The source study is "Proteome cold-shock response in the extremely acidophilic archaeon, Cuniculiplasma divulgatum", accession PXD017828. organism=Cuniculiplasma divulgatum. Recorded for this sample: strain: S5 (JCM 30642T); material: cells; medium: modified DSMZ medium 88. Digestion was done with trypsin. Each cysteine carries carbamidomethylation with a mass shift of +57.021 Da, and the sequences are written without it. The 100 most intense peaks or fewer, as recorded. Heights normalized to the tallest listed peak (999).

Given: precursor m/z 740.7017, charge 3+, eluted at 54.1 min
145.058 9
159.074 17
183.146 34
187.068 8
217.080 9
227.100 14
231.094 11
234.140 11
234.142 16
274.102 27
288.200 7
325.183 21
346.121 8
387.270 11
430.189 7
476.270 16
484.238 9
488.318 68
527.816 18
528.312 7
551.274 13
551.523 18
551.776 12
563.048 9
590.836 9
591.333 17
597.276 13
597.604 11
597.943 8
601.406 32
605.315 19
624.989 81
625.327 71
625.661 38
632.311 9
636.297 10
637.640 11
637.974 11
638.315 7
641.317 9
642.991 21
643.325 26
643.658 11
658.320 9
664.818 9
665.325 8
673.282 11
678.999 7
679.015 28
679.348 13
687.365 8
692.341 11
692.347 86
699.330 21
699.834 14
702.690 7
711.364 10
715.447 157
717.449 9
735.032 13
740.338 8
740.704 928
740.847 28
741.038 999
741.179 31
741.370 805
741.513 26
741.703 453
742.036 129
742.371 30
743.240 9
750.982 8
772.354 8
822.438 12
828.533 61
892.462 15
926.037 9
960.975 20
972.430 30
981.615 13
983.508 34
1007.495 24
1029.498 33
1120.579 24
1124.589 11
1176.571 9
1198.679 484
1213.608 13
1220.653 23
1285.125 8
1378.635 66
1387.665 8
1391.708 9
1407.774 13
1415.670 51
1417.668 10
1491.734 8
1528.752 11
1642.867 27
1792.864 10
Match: DAIKDNDAEKIDSLSEELSK
Assignment confidence: 99%
Other contenders: none in contention
Backbone bonds with an ion: 13 of 19
Source protein: Chaperone protein DnaK (dnaK, A0A1N5UXW8)
Protein's organism: Cuniculiplasma divulgatum
Order not fixed by the main ion series: D1-A2, D5-D7, A8-E9, E17-L18, S19-K20
Fragment matches:
234.142	y2
476.270	y4
605.315	y5
692.347	y6
892.462	y8
1007.495	y9
1120.579	y10
1792.864	y16
960.975	y17^2
187.068	b2
772.354	b7
972.430	b9
1213.608	b11
664.818	b12^2
1415.670	b13
1528.752	b14
699.330	b13-H2O^2
159.074	a2
1387.665	a13
735.032	prec-NH3^3
740.704	prec^3
665.325	b12^2 iso1
699.834	b13-H2O^2 iso1
741.038	prec^3 iso1
741.370	prec^3 iso2
741.703	prec^3 iso3